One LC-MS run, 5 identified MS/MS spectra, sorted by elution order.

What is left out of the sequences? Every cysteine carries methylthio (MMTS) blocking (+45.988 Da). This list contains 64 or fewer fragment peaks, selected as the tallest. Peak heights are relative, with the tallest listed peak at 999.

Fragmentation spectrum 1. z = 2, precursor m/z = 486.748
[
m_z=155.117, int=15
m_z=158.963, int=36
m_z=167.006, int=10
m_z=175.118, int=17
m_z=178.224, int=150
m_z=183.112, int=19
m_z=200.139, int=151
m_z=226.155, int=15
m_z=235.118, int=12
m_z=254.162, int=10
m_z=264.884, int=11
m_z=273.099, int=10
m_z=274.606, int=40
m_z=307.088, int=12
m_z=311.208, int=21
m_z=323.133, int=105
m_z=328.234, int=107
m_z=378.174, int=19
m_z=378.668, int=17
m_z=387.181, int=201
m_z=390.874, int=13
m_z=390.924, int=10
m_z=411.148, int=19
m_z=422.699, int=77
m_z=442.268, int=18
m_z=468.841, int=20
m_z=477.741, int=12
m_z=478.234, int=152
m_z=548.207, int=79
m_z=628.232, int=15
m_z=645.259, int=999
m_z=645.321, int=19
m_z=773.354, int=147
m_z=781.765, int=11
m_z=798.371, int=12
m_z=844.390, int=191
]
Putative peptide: KAKPHCSR (99%)
Mods: only the fixed ones | Elemental formula: C39H69N15O10S2 | Protein: Large ribosomal subunit protein eL6 (Rpl6, P47911) | Position in protein: 46-53 | Taxon: Mus musculus | Observed mass: 971.481 Da | Residues the ladder does not order: C6-S7
Peak identities:
[
m_z=155.117, int=15, annotation=n/a
m_z=158.963, int=36, annotation=n/a
m_z=167.006, int=10, annotation=n/a
m_z=175.118, int=17, annotation=y1
m_z=178.224, int=150, annotation=n/a
m_z=183.112, int=19, annotation=b2-NH3
m_z=200.139, int=151, annotation=b2
m_z=226.155, int=15, annotation=int. KP
m_z=235.118, int=12, annotation=int. PH
m_z=254.162, int=10, annotation=n/a
m_z=264.884, int=11, annotation=n/a
m_z=273.099, int=10, annotation=n/a
m_z=274.606, int=40, annotation=y4(2+)
m_z=307.088, int=12, annotation=n/a
m_z=311.208, int=21, annotation=b3-NH3
m_z=323.133, int=105, annotation=y5(2+)
m_z=328.234, int=107, annotation=b3
m_z=378.174, int=19, annotation=y6-H2O(2+)
m_z=378.668, int=17, annotation=y6-NH3(2+)
m_z=387.181, int=201, annotation=y6(2+)
m_z=390.874, int=13, annotation=n/a
m_z=390.924, int=10, annotation=n/a
m_z=411.148, int=19, annotation=y3
m_z=422.699, int=77, annotation=y7(2+)
m_z=442.268, int=18, annotation=n/a
m_z=468.841, int=20, annotation=n/a
m_z=477.741, int=12, annotation=precursor-H2O(2+)
m_z=478.234, int=152, annotation=precursor-NH3(2+)
m_z=548.207, int=79, annotation=y4
m_z=628.232, int=15, annotation=y5-NH3
m_z=645.259, int=999, annotation=y5
m_z=645.321, int=19, annotation=n/a
m_z=773.354, int=147, annotation=y6
m_z=781.765, int=11, annotation=n/a
m_z=798.371, int=12, annotation=b7
m_z=844.390, int=191, annotation=y7
]

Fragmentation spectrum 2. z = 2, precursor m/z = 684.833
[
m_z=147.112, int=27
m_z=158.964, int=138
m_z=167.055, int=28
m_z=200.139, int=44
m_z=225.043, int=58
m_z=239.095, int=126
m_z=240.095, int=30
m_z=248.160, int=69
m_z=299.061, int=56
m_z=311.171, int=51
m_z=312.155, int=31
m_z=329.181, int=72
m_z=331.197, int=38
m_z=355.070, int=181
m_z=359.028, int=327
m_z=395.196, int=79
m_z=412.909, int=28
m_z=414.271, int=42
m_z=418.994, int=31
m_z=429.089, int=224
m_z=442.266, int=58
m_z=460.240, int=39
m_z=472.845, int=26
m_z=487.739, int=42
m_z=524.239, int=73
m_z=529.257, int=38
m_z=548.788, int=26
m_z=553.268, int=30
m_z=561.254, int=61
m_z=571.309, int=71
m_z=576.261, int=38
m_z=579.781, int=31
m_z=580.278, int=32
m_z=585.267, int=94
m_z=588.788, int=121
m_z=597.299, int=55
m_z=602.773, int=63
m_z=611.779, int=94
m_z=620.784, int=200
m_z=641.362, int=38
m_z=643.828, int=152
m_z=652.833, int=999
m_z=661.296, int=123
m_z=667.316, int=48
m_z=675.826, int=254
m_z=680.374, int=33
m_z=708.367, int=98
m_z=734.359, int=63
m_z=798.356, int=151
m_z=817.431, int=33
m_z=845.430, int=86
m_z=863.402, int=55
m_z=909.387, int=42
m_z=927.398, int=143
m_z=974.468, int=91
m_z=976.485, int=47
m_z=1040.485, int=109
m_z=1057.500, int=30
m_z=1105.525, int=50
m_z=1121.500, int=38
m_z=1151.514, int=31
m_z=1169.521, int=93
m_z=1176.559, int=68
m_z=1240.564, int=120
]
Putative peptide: KAEIEHHEM[+15.9949]TK (99%)
Mods: oxidation on M9 | Elemental formula: C57H93N17O20S | Protein: Protein polybromo-1 (Pbrm1, Q8BSQ9) | Position in protein: 284-294 | Taxon: Mus musculus | Observed mass: 1367.651 Da | Residues the ladder does not order: none
Peak identities:
[
m_z=147.112, int=27, annotation=y1
m_z=158.964, int=138, annotation=n/a
m_z=167.055, int=28, annotation=n/a
m_z=200.139, int=44, annotation=b2
m_z=225.043, int=58, annotation=n/a
m_z=239.095, int=126, annotation=n/a
m_z=240.095, int=30, annotation=n/a
m_z=248.160, int=69, annotation=y2
m_z=299.061, int=56, annotation=n/a
m_z=311.171, int=51, annotation=b3-H2O
m_z=312.155, int=31, annotation=b3-NH3
m_z=329.181, int=72, annotation=b3
m_z=331.197, int=38, annotation=y3-CH4SO
m_z=355.070, int=181, annotation=n/a
m_z=359.028, int=327, annotation=n/a
m_z=395.196, int=79, annotation=y3
m_z=412.909, int=28, annotation=n/a
m_z=414.271, int=42, annotation=a4
m_z=418.994, int=31, annotation=n/a
m_z=429.089, int=224, annotation=n/a
m_z=442.266, int=58, annotation=b4
m_z=460.240, int=39, annotation=y4-CH4SO
m_z=472.845, int=26, annotation=n/a
m_z=487.739, int=42, annotation=b8(2+)
m_z=524.239, int=73, annotation=y4
m_z=529.257, int=38, annotation=n/a
m_z=548.788, int=26, annotation=n/a
m_z=553.268, int=30, annotation=y9-CH4SO(2+)
m_z=561.254, int=61, annotation=b9(2+)
m_z=571.309, int=71, annotation=b5
m_z=576.261, int=38, annotation=y9-H2O(2+)
m_z=579.781, int=31, annotation=n/a
m_z=580.278, int=32, annotation=n/a
m_z=585.267, int=94, annotation=y9(2+)
m_z=588.788, int=121, annotation=y10-CH4SO(2+)
m_z=597.299, int=55, annotation=y5-CH4SO
m_z=602.773, int=63, annotation=b10-H2O(2+)
m_z=611.779, int=94, annotation=b10(2+)
m_z=620.784, int=200, annotation=y10(2+)
m_z=641.362, int=38, annotation=n/a
m_z=643.828, int=152, annotation=n/a
m_z=652.833, int=999, annotation=precursor-CH4SO(2+)
m_z=661.296, int=123, annotation=y5
m_z=667.316, int=48, annotation=n/a
m_z=675.826, int=254, annotation=precursor-H2O(2+)
m_z=680.374, int=33, annotation=a6
m_z=708.367, int=98, annotation=b6
m_z=734.359, int=63, annotation=y6-CH4SO
m_z=798.356, int=151, annotation=y6
m_z=817.431, int=33, annotation=a7
m_z=845.430, int=86, annotation=b7
m_z=863.402, int=55, annotation=y7-CH4SO
m_z=909.387, int=42, annotation=y7-H2O
m_z=927.398, int=143, annotation=y7
m_z=974.468, int=91, annotation=b8
m_z=976.485, int=47, annotation=y8-CH4SO
m_z=1040.485, int=109, annotation=y8
m_z=1057.500, int=30, annotation=b9-CH4SO
m_z=1105.525, int=50, annotation=y9-CH4SO
m_z=1121.500, int=38, annotation=b9
m_z=1151.514, int=31, annotation=y9-H2O
m_z=1169.521, int=93, annotation=y9
m_z=1176.559, int=68, annotation=y10-CH4SO
m_z=1240.564, int=120, annotation=y10
]

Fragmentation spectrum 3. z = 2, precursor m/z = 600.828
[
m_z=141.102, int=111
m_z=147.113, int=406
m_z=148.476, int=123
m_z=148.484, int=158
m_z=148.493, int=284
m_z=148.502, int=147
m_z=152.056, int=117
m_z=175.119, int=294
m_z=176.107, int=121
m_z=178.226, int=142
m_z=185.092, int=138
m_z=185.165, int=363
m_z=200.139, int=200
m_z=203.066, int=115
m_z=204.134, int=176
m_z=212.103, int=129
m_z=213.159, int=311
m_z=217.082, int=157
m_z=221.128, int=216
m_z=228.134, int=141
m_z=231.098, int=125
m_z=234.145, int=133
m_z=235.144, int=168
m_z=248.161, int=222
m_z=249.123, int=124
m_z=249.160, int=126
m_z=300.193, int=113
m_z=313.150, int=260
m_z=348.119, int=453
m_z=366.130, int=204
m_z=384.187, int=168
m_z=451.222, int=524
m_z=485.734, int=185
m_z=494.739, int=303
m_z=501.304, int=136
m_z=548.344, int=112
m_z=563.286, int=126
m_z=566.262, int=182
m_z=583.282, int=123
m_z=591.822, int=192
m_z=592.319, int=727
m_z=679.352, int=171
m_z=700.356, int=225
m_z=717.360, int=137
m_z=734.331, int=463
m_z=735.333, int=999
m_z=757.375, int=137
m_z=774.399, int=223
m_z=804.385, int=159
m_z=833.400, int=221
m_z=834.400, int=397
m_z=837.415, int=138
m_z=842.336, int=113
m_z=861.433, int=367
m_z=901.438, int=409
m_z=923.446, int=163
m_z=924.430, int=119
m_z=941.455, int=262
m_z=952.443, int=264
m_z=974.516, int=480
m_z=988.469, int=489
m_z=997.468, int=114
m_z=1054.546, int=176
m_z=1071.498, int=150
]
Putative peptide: RTWAGQGPSLK (90%)
Mods: none | Elemental formula: C53H85N17O15 | Protein: DEAH (Asp-Glu-Ala-His) box polypeptide 37 (Dhx37, Q6NZL1) | Position in protein: 834-844 | Taxon: Mus musculus | Observed mass: 1199.641 Da | Residues the ladder does not order: R1-Q6, P8-S9
Peak identities:
[
m_z=141.102, int=111, annotation=n/a
m_z=147.113, int=406, annotation=y1
m_z=148.476, int=123, annotation=n/a
m_z=148.484, int=158, annotation=n/a
m_z=148.493, int=284, annotation=n/a
m_z=148.502, int=147, annotation=n/a
m_z=152.056, int=117, annotation=n/a
m_z=175.119, int=294, annotation=n/a
m_z=176.107, int=121, annotation=n/a
m_z=178.226, int=142, annotation=n/a
m_z=185.092, int=138, annotation=n/a
m_z=185.165, int=363, annotation=n/a
m_z=200.139, int=200, annotation=n/a
m_z=203.066, int=115, annotation=n/a
m_z=204.134, int=176, annotation=n/a
m_z=212.103, int=129, annotation=n/a
m_z=213.159, int=311, annotation=n/a
m_z=217.082, int=157, annotation=n/a
m_z=221.128, int=216, annotation=n/a
m_z=228.134, int=141, annotation=n/a
m_z=231.098, int=125, annotation=n/a
m_z=234.145, int=133, annotation=n/a
m_z=235.144, int=168, annotation=n/a
m_z=248.161, int=222, annotation=n/a
m_z=249.123, int=124, annotation=n/a
m_z=249.160, int=126, annotation=n/a
m_z=300.193, int=113, annotation=n/a
m_z=313.150, int=260, annotation=n/a
m_z=348.119, int=453, annotation=n/a
m_z=366.130, int=204, annotation=n/a
m_z=384.187, int=168, annotation=n/a
m_z=451.222, int=524, annotation=n/a
m_z=485.734, int=185, annotation=n/a
m_z=494.739, int=303, annotation=n/a
m_z=501.304, int=136, annotation=y5
m_z=548.344, int=112, annotation=n/a
m_z=563.286, int=126, annotation=n/a
m_z=566.262, int=182, annotation=n/a
m_z=583.282, int=123, annotation=n/a
m_z=591.822, int=192, annotation=precursor-H2O(2+)
m_z=592.319, int=727, annotation=precursor-NH3(2+)
m_z=679.352, int=171, annotation=n/a
m_z=700.356, int=225, annotation=b6
m_z=717.360, int=137, annotation=n/a
m_z=734.331, int=463, annotation=n/a
m_z=735.333, int=999, annotation=n/a
m_z=757.375, int=137, annotation=b7
m_z=774.399, int=223, annotation=n/a
m_z=804.385, int=159, annotation=n/a
m_z=833.400, int=221, annotation=n/a
m_z=834.400, int=397, annotation=n/a
m_z=837.415, int=138, annotation=n/a
m_z=842.336, int=113, annotation=n/a
m_z=861.433, int=367, annotation=n/a
m_z=901.438, int=409, annotation=n/a
m_z=923.446, int=163, annotation=b9-H2O
m_z=924.430, int=119, annotation=b9-NH3
m_z=941.455, int=262, annotation=b9
m_z=952.443, int=264, annotation=n/a
m_z=974.516, int=480, annotation=n/a
m_z=988.469, int=489, annotation=n/a
m_z=997.468, int=114, annotation=n/a
m_z=1054.546, int=176, annotation=b10
m_z=1071.498, int=150, annotation=n/a
]
Likely co-fragmented peptide: VLSPSGQVEER, 2+, precursor 600.82. Ions: y1 175.119, b2 213.159, b3 300.193, y7 804.385, y8 901.438, y9 988.469

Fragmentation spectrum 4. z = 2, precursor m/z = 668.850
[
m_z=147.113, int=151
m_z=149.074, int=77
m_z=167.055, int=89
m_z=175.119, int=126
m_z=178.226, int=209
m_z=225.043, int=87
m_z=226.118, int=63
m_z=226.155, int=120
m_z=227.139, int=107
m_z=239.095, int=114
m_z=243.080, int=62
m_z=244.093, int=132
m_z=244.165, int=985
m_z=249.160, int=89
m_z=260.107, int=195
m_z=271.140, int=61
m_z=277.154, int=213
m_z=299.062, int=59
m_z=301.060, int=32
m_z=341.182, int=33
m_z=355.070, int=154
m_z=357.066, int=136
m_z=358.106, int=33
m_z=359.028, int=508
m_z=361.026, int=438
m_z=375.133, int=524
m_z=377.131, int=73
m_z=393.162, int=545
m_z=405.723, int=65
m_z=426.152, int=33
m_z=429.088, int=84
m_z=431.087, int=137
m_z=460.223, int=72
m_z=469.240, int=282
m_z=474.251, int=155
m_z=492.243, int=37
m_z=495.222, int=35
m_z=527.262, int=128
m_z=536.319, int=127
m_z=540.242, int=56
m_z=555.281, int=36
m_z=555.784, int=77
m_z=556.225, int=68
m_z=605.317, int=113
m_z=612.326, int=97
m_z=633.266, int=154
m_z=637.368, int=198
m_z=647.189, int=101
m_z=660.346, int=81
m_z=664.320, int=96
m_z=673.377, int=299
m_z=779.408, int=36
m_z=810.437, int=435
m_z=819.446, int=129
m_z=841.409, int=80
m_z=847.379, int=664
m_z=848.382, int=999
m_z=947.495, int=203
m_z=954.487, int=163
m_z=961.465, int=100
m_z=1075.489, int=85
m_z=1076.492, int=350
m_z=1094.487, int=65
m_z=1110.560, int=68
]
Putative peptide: [+42.0106]-ALYHHHFITR (99%)
Mods: acetylation on the N-terminus | Elemental formula: C63H89N19O14 | Observed mass: 1335.685 Da | Residues the ladder does not order: F7-T9
Peak identities:
[
m_z=147.113, int=151, annotation=n/a
m_z=149.074, int=77, annotation=n/a
m_z=167.055, int=89, annotation=n/a
m_z=175.119, int=126, annotation=y1
m_z=178.226, int=209, annotation=n/a
m_z=225.043, int=87, annotation=n/a
m_z=226.118, int=63, annotation=n/a
m_z=226.155, int=120, annotation=n/a
m_z=227.139, int=107, annotation=b2
m_z=239.095, int=114, annotation=n/a
m_z=243.080, int=62, annotation=n/a
m_z=244.093, int=132, annotation=n/a
m_z=244.165, int=985, annotation=n/a
m_z=249.160, int=89, annotation=n/a
m_z=260.107, int=195, annotation=n/a
m_z=271.140, int=61, annotation=n/a
m_z=277.154, int=213, annotation=n/a
m_z=299.062, int=59, annotation=n/a
m_z=301.060, int=32, annotation=n/a
m_z=341.182, int=33, annotation=n/a
m_z=355.070, int=154, annotation=n/a
m_z=357.066, int=136, annotation=n/a
m_z=358.106, int=33, annotation=n/a
m_z=359.028, int=508, annotation=n/a
m_z=361.026, int=438, annotation=n/a
m_z=375.133, int=524, annotation=n/a
m_z=377.131, int=73, annotation=n/a
m_z=393.162, int=545, annotation=n/a
m_z=405.723, int=65, annotation=y6(2+)
m_z=426.152, int=33, annotation=n/a
m_z=429.088, int=84, annotation=n/a
m_z=431.087, int=137, annotation=n/a
m_z=460.223, int=72, annotation=n/a
m_z=469.240, int=282, annotation=n/a
m_z=474.251, int=155, annotation=y7(2+)
m_z=492.243, int=37, annotation=n/a
m_z=495.222, int=35, annotation=n/a
m_z=527.262, int=128, annotation=b4
m_z=536.319, int=127, annotation=y4
m_z=540.242, int=56, annotation=n/a
m_z=555.281, int=36, annotation=n/a
m_z=555.784, int=77, annotation=y8(2+)
m_z=556.225, int=68, annotation=n/a
m_z=605.317, int=113, annotation=n/a
m_z=612.326, int=97, annotation=y9(2+)
m_z=633.266, int=154, annotation=n/a
m_z=637.368, int=198, annotation=n/a
m_z=647.189, int=101, annotation=n/a
m_z=660.346, int=81, annotation=n/a
m_z=664.320, int=96, annotation=b5
m_z=673.377, int=299, annotation=y5
m_z=779.408, int=36, annotation=n/a
m_z=810.437, int=435, annotation=y6
m_z=819.446, int=129, annotation=n/a
m_z=841.409, int=80, annotation=n/a
m_z=847.379, int=664, annotation=n/a
m_z=848.382, int=999, annotation=n/a
m_z=947.495, int=203, annotation=y7
m_z=954.487, int=163, annotation=n/a
m_z=961.465, int=100, annotation=n/a
m_z=1075.489, int=85, annotation=n/a
m_z=1076.492, int=350, annotation=n/a
m_z=1094.487, int=65, annotation=n/a
m_z=1110.560, int=68, annotation=y8
]

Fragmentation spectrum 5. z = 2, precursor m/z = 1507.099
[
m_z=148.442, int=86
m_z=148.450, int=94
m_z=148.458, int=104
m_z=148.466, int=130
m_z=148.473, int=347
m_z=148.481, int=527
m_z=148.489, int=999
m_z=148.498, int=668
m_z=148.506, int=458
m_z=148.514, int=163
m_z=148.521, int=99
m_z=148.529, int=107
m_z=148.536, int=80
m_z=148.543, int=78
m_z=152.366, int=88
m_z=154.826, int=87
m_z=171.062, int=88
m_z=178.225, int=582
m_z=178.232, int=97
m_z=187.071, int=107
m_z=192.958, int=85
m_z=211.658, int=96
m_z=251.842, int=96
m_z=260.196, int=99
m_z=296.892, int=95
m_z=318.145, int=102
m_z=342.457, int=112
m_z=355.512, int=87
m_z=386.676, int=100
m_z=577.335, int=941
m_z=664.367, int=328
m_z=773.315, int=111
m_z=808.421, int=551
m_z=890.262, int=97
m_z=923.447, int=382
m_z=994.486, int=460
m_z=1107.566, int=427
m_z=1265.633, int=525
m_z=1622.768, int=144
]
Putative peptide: GEADDEDDDEDGQDNQGTLADGSSPGYLK (90%)
Mods: none | Elemental formula: C119H177N33O59 | Protein: Protein polybromo-1 (Pbrm1, Q8BSQ9) | Position in protein: 155-183 | Taxon: Mus musculus | Observed mass: 3012.183 Da | Residues the ladder does not order: G1-E2, A3-Q13, D14-Q16, G17-T18, G22-S23, P25-Y27, L28-K29
Peak identities:
[
m_z=148.442, int=86, annotation=n/a
m_z=148.450, int=94, annotation=n/a
m_z=148.458, int=104, annotation=n/a
m_z=148.466, int=130, annotation=n/a
m_z=148.473, int=347, annotation=n/a
m_z=148.481, int=527, annotation=n/a
m_z=148.489, int=999, annotation=n/a
m_z=148.498, int=668, annotation=n/a
m_z=148.506, int=458, annotation=n/a
m_z=148.514, int=163, annotation=n/a
m_z=148.521, int=99, annotation=n/a
m_z=148.529, int=107, annotation=n/a
m_z=148.536, int=80, annotation=n/a
m_z=148.543, int=78, annotation=n/a
m_z=152.366, int=88, annotation=n/a
m_z=154.826, int=87, annotation=n/a
m_z=171.062, int=88, annotation=n/a
m_z=178.225, int=582, annotation=n/a
m_z=178.232, int=97, annotation=n/a
m_z=187.071, int=107, annotation=b2
m_z=192.958, int=85, annotation=n/a
m_z=211.658, int=96, annotation=n/a
m_z=251.842, int=96, annotation=n/a
m_z=260.196, int=99, annotation=y2
m_z=296.892, int=95, annotation=n/a
m_z=318.145, int=102, annotation=int. PGY
m_z=342.457, int=112, annotation=n/a
m_z=355.512, int=87, annotation=n/a
m_z=386.676, int=100, annotation=n/a
m_z=577.335, int=941, annotation=y5
m_z=664.367, int=328, annotation=y6
m_z=773.315, int=111, annotation=n/a
m_z=808.421, int=551, annotation=y8
m_z=890.262, int=97, annotation=n/a
m_z=923.447, int=382, annotation=y9
m_z=994.486, int=460, annotation=y10
m_z=1107.566, int=427, annotation=y11
m_z=1265.633, int=525, annotation=y13
m_z=1622.768, int=144, annotation=y16
]

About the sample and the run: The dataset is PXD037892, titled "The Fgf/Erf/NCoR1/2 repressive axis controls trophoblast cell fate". Sampled organism(s): Mus musculus. Recorded for this sample: strain: TSGFP trophoblast stem cell line; material: trophoblast stem cells; genotype: Tbl1x-3xFlag overexpression; treatment: PD0325901; dose: 3 µM; extract: anti-FLAG co-immunoprecipitation of nuclear extract, on-bead digest; method: Orbitrap Fusion Lumos. Enzymatic digestion was performed using trypsin. Ion dissociation was performed by HCD.